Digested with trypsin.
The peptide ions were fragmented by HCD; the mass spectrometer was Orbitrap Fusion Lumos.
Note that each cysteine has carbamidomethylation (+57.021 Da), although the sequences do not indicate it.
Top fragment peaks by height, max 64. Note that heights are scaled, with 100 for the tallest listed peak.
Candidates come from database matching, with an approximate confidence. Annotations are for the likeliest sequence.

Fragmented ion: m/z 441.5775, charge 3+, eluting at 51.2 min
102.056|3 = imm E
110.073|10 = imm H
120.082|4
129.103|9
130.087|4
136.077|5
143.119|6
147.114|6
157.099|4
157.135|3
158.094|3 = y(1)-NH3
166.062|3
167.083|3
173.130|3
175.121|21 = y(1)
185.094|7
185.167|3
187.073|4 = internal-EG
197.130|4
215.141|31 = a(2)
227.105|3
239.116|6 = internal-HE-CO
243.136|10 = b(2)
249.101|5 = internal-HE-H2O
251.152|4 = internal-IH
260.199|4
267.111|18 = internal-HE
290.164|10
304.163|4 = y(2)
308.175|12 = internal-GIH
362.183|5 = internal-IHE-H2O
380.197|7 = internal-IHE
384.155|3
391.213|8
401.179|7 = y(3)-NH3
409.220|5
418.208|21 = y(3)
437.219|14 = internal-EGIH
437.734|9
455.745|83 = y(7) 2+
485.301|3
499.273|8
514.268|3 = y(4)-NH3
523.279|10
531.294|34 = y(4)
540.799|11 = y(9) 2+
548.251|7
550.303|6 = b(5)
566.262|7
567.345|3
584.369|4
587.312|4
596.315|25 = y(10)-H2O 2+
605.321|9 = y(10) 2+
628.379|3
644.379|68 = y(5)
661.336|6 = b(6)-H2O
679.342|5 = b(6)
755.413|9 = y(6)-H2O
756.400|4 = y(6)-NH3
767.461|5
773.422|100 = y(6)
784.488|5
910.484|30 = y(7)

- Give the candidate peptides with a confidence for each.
  LEGIHELINER (very strong)

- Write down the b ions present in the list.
  b2, b5 and b6.